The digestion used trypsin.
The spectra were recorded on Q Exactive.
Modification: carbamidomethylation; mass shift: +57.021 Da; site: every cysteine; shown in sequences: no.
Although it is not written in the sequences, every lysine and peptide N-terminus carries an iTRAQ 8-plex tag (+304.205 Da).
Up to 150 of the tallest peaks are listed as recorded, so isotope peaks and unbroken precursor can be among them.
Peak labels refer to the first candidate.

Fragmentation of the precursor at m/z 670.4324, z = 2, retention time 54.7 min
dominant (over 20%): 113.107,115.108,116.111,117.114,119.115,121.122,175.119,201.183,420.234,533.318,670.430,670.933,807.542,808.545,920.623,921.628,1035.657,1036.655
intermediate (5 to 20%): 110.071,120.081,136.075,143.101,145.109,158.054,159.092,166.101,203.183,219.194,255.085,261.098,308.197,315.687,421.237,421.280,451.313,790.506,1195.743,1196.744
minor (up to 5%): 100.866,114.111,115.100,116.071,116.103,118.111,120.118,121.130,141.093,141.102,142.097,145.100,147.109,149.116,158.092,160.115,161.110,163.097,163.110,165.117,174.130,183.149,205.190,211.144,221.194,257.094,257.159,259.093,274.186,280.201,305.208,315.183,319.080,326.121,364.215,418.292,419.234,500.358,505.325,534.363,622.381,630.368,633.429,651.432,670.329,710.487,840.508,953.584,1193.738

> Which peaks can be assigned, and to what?
113.107 → tag reporter
114.111 → tag reporter
115.108 → tag reporter
116.103 → tag reporter
116.111 → tag reporter
117.114 → tag reporter
118.111 → tag reporter
119.115 → tag reporter
120.118 → tag reporter
121.122 → tag reporter
158.092 → y1-NH3
175.119 → y1
183.149 → LP-CO internal
211.144 → LP internal
257.159 → y2-NH3
274.186 → y2
305.208 → intact tag
308.197 → LPP internal
420.234 → b1
421.237 → b1 M+1
421.280 → LPPI internal
500.358 → y4
505.325 → a2
533.318 → b2
534.363 → PPILL internal
630.368 → b3
633.429 → PPILLV internal
670.430 → prec 2+
670.933 → prec 2+ M+1
710.487 → y6
790.506 → y7-NH3
807.542 → y7
808.545 → y7 M+1
840.508 → b5
920.623 → y8
921.628 → y8 M+1
953.584 → b6

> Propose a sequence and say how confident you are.
- DLPPILLVR 0.99